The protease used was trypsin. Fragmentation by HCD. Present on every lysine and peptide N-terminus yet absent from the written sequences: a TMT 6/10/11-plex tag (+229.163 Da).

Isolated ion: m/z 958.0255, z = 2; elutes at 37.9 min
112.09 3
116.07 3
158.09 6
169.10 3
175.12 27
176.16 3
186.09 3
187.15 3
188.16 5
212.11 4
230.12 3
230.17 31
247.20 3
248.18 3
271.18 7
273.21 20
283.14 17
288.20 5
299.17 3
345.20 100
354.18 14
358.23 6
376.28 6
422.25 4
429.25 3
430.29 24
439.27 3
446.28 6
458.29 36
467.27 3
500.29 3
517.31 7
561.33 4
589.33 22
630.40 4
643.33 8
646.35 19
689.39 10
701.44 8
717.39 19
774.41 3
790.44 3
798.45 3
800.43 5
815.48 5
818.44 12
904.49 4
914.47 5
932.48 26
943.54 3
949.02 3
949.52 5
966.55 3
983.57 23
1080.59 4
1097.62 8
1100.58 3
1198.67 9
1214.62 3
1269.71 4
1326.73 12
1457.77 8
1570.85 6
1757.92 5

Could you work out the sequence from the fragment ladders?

The precursor has m/z 958.0255 and charge 2+, which gives a neutral mass of 1914.036 Da.

For the y series, read from the C-terminus and start from water plus a proton (19.018):
y1 175.12: +156.10 = R
y2 288.20: +113.08 = L/I
y4 446.28: +158.08 = a gap that may be A + S, or G + T (this step gives no order)
y5 517.31: +71.03 = A
y6 630.40: +113.09 = L/I
y7 701.44: +71.04 = A
y8 815.48: +114.04 = N
y10 983.57: +168.09 = a gap that may be A + P (this step gives no order)
y11 1097.62: +114.05 = N
y12 1198.67: +101.05 = T
y13 1269.71: +71.04 = A
y14 1326.73: +57.02 = G
y15 1457.77: +131.04 = M
y16 1570.85: +113.08 = L/I
The whole peptide (MH+) lies 344.19 above the last y ion, matching D with the terminal +229.16

The b series is read from the N-terminus and starts from a proton (1.007):
b1 345.20: +344.19 = D with the terminal +229.16
b2 458.29: +113.09 = L/I
b3 589.33: +131.04 = M
b4 646.35: +57.02 = G
b5 717.39: +71.04 = A
b6 818.44: +101.05 = T
b7 932.48: +114.04 = N
b9 1100.58: +168.10 = a gap that may be A + P (this step gives no order)
b10 1214.62: +114.04 = N

Putting the steps together: DLMGATN[gap 168.10]NALA[gap 158.08]LR. This is not a full sequence. L = Leu or Ile.

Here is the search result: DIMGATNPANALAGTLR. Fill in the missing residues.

- PA: calculated 168.090, observed 168.10
- GT: calculated 158.069, observed 158.08
Peptide mass: 1914.020 Da (calculated).

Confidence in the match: high
Peaks accounted for: y1 (175.12) | y2 (288.20) | y4 (446.28) | y5 (517.31) | y6 (630.40) | y7 (701.44) | y8 (815.48) | y10 (983.57) | y11 (1097.62) | y12 (1198.67) | y13 (1269.71) | y14 (1326.73) | y15 (1457.77) | y16 (1570.85) | b1 (345.20) | b2 (458.29) | b3 (589.33) | b4 (646.35) | b5 (717.39) | b6 (818.44) | b7 (932.48) | b9 (1100.58) | b10 (1214.62) | y1-NH3 (158.09) | y2-NH3 (271.18) | y4-NH3 (429.25) | y5-NH3 (500.29) | y8-NH3 (798.45) | y10-NH3 (966.55) | y11-NH3 (1080.59) | b6-H2O (800.43) | b7-H2O (914.47) | a2 (430.29) | a3 (561.33) | a5 (689.39) | a6 (790.44) | a7 (904.49) | prec-H2O(2+) (949.02) | prec-NH3(2+) (949.52) | PA internal (169.10) | AN internal (186.09) | NP internal (212.11) | GAT internal (230.12) | NPA internal (283.14) | NAL internal (299.17) | PANA internal (354.18) | PANAL internal (467.27) | imm R-NH3 (112.09) | intact tag (230.17)